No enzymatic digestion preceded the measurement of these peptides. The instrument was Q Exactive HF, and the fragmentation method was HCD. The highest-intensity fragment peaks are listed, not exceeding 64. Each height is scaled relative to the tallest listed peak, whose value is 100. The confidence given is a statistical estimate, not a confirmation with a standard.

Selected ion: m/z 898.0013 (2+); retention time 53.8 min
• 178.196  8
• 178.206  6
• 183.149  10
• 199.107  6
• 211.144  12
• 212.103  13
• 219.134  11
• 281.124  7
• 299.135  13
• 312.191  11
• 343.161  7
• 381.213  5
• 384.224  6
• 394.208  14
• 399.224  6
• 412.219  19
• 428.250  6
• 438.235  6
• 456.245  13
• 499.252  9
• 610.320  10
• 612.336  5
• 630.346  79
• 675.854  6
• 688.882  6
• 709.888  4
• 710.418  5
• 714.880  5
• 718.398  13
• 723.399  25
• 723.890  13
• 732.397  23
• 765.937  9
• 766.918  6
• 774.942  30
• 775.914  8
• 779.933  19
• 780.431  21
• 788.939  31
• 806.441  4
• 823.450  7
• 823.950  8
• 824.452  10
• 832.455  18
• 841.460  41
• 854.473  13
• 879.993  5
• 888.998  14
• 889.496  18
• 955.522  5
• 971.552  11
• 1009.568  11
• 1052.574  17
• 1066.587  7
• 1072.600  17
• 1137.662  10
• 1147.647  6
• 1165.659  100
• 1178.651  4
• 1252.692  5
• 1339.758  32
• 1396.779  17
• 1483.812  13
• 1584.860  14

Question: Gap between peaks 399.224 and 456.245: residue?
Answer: A gap of 57.021 fits glycine (G), residue mass 57.021.

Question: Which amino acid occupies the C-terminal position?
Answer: L/I, leucine or isoleucine.

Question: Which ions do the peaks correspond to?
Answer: y2 +SI 219.134, y6 630.346, y10 971.552, y11 +T 1072.600, y14 +PGL 1339.758, y15 +G 1396.779, y16 +S 1483.812, y17 +T 1584.860, y18++ +P 841.460, b2 +IP 211.144, b3 +T 312.191, b4 +S 399.224, b5 +G 456.245, b7 +PG 610.320, b8 +L 723.399, b9 +T 824.452, b11 +GK 1009.568, b12 +G 1066.587, b13 +V 1165.659, b15++ +PN 688.882, b16++ +S 732.397, b17++ +I 788.939, b18++ +S 832.455, y6-H2O 612.336, b4-H2O 381.213, b5-H2O 438.235, b9-H2O 806.441, b13-H2O 1147.647, b16-NH3++ 723.890, b17-H2O++ 779.933, b17-NH3++ 780.431, b18-H2O++ 823.450, a2 183.149, a5 428.250, a13 1137.662, precursor-H2O++ 888.998, precursor-NH3++ 889.496, internal PT 199.107, internal PN 212.103, internal PNS-H2O 281.124, internal PNS 299.135, internal PTSG 343.161, internal PNSI 412.219, internal PNSIS 499.252, b18-H2O++ iso1 823.950

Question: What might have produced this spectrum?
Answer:
#1 IPTSGPGLTGKGVPNSISI 99%

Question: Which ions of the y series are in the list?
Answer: y2, y6, y10, y11, y14, y15, y16, y17 and y18.

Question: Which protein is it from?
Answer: Lipoxygenase (LOC112291557, A0A2K1LA81), residues 938 to 956 (not unique: other genes encoding it, 2).

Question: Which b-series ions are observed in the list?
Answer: b2, b3, b4, b5, b7, b8, b9, b11, b12, b13, b15, b16, b17 and b18.

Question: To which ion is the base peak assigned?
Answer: m/z 1165.659: b13, the first 13 residues (IPTSGPGLTGKGV), charge 1+.